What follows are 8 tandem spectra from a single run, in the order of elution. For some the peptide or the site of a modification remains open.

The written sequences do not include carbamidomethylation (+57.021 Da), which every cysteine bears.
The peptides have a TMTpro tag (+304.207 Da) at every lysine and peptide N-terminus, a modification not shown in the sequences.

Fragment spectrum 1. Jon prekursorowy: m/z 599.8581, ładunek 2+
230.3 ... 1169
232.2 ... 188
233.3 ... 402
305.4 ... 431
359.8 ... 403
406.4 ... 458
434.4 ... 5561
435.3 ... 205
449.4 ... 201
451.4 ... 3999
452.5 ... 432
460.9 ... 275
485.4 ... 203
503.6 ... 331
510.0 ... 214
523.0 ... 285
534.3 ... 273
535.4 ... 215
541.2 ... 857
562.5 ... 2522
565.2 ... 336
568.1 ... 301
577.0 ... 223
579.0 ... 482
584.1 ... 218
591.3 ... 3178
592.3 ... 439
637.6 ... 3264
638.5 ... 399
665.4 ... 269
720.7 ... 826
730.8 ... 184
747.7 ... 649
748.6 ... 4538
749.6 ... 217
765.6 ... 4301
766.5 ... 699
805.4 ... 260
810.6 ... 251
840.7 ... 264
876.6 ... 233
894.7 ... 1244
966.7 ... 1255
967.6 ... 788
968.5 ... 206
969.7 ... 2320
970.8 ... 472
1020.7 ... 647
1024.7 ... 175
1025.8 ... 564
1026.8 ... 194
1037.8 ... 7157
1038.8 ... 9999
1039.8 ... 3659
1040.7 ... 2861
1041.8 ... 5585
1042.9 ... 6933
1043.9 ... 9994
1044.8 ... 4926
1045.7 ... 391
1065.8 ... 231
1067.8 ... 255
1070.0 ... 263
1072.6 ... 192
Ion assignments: none made
Peptide matches: not identified
Precursor neutral mass: 1197.702 Da

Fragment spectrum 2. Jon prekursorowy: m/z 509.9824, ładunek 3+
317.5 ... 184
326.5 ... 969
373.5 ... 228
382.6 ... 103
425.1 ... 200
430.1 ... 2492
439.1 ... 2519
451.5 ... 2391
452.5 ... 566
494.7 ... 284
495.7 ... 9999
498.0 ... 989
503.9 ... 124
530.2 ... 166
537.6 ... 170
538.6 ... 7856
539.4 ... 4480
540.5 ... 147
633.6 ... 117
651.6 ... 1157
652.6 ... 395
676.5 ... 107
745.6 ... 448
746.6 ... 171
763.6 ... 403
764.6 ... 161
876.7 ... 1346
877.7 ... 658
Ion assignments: y1 at 451.5; y2 at 538.6; y3 at 651.6; y3(2+) at 326.5; b5 at 877.7; b5(2+) at 439.1; b6(2+) at 495.7; y1 13C at 452.5; y3 13C at 652.6
Peptide matches:
1. RTSDILSK 0.35
2. ELESIISK at M+1 0.25
Different peptides fit this precursor.
Precursor neutral mass: 1526.925 Da

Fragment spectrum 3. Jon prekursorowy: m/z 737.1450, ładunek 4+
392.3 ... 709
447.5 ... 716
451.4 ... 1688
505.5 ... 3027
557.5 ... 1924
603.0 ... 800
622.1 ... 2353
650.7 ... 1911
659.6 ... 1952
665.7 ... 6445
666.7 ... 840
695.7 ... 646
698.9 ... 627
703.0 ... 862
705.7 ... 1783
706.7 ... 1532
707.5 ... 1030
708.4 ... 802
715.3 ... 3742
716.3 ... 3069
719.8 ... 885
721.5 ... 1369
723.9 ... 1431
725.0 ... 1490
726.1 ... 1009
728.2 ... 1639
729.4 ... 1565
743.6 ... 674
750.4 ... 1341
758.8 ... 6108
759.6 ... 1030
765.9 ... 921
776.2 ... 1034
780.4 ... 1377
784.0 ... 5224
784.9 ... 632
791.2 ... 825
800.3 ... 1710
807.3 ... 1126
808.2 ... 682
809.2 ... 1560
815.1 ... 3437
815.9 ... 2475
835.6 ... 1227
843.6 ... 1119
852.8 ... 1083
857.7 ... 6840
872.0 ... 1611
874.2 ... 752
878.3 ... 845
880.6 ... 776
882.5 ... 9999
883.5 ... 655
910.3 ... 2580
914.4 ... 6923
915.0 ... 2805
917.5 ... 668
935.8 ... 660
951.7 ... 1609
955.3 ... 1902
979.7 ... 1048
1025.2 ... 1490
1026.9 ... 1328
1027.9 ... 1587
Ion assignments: none made
Peptide matches: unidentified
Precursor neutral mass: 2944.551 Da

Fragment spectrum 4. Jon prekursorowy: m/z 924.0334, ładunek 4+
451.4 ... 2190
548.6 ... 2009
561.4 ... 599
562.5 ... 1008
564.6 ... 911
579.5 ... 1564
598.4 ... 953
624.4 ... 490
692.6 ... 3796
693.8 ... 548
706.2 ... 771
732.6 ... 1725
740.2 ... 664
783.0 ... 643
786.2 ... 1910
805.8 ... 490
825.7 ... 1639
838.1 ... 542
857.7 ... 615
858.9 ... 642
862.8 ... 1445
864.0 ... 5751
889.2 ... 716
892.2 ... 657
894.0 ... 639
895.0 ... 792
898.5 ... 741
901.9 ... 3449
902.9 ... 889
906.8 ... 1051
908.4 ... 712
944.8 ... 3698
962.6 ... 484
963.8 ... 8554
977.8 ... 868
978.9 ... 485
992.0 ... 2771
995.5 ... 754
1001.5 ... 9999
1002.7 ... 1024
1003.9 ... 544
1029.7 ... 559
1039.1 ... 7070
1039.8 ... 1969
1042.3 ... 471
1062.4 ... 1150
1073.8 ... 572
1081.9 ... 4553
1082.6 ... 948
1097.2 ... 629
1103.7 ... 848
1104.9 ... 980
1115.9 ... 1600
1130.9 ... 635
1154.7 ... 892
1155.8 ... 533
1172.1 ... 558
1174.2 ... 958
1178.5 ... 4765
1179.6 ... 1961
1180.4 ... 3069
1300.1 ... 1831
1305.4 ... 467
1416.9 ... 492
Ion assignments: y1 at 451.4; y2 at 579.5; y3 at 692.6; y4 at 805.8; y5 at 862.8; y7 at 1104.9; y13(2+) at 1062.4; y17(3+) at 977.8; b5(2+) at 598.4; b8(2+) at 786.2; b13(3+) at 825.7; b14(3+) at 864.0; b15(3+) at 901.9; b16(3+) at 944.8; b17(3+) at 963.8; b18(3+) at 1001.5; b19(3+) at 1039.1; b20(3+) at 1081.9; y2-17 at 562.5; y3 13C at 693.8
Peptide matches:
1. VTEEKPYDKITQEDIEGILQK 0.95
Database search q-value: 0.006; Precursor neutral mass: 3692.104 Da

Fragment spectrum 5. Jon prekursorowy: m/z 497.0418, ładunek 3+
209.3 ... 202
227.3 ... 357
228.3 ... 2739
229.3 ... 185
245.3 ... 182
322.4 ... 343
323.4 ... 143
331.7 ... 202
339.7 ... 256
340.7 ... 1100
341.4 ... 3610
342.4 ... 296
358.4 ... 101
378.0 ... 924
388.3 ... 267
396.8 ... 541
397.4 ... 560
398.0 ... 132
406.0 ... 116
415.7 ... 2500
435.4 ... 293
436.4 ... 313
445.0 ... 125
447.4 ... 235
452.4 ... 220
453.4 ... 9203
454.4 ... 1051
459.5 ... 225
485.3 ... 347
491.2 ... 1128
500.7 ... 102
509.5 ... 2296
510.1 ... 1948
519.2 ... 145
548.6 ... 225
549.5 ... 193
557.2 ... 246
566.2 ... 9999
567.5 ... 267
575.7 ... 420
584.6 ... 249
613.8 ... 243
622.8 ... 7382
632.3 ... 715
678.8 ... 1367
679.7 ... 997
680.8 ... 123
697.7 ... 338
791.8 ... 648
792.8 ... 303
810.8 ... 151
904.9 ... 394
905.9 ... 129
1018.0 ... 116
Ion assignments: none made
Peptide matches: unknown
Precursor neutral mass: 1488.104 Da

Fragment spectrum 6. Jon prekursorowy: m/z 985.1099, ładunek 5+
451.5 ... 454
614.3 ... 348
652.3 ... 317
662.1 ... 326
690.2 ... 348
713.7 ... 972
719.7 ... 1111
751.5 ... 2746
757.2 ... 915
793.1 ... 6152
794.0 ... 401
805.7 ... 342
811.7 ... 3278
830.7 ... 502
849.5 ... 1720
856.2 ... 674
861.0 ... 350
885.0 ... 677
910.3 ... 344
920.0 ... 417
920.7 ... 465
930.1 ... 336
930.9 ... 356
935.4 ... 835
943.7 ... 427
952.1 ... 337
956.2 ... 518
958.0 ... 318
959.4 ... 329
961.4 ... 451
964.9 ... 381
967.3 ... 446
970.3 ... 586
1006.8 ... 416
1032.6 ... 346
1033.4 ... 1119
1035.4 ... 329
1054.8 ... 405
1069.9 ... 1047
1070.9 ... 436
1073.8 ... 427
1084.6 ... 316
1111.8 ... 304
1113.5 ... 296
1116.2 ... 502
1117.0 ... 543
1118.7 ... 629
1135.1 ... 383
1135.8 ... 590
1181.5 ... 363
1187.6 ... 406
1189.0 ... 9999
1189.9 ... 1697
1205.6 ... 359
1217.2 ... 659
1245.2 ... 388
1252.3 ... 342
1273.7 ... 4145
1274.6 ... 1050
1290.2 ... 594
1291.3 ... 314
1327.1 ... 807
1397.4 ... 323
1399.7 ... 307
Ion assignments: none made
Peptide matches: no confident match
Precursor neutral mass: 4920.513 Da

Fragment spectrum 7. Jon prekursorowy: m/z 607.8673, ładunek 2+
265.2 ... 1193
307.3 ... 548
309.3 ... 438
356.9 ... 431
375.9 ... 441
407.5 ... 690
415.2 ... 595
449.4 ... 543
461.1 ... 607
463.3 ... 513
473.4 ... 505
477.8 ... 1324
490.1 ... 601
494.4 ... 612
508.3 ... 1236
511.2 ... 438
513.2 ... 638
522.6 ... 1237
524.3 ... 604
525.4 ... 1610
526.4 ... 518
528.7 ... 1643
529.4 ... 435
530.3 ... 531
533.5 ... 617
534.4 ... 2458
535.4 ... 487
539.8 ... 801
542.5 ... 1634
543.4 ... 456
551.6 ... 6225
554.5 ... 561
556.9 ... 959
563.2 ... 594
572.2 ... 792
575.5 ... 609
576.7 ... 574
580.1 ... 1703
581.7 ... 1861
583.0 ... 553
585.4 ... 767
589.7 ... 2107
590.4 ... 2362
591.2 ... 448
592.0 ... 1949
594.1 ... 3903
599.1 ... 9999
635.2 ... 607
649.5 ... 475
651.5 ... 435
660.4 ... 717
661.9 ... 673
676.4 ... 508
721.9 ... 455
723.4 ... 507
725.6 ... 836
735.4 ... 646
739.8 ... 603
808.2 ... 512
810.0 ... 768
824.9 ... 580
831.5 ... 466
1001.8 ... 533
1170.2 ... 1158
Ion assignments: none made
Peptide matches: no peptide assigned
Precursor neutral mass: 1213.720 Da

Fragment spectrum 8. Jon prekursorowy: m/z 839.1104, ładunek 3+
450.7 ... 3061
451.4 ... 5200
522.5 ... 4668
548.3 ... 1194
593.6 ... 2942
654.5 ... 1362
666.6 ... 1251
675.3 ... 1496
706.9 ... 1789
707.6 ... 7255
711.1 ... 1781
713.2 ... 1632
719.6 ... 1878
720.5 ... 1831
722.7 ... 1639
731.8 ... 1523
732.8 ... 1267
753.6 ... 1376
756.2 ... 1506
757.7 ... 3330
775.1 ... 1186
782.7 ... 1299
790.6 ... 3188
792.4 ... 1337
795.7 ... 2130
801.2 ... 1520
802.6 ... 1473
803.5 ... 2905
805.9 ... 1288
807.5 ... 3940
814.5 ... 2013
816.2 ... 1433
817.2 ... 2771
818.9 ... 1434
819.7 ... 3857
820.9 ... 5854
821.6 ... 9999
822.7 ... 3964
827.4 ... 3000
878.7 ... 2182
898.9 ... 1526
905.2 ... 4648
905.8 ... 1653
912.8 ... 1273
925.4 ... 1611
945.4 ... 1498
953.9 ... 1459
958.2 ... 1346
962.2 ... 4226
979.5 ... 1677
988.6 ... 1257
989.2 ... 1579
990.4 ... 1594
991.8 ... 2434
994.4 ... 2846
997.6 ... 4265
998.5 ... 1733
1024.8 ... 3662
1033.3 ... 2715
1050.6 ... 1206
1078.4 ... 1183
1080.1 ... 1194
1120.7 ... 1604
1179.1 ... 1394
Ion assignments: none made
Peptide matches: no reliable match
Precursor neutral mass: 2514.309 Da

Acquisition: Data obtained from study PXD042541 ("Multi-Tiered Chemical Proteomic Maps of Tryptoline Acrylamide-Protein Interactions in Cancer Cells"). Biological source: Homo sapiens. Human cancer cells treated with alkynylated stereoprobes; labelled proteins enriched and analysed by multiplexed chemoproteomic LC-MS/MS on Orbitrap Fusion/Eclipse. Conditions of this sample: strain: Ramos; material: cells. Proteins were digested with trypsin. The technique used to fragment the peptides was CID. Fragments were measured at unit resolution, so match them within 0.5 m/z.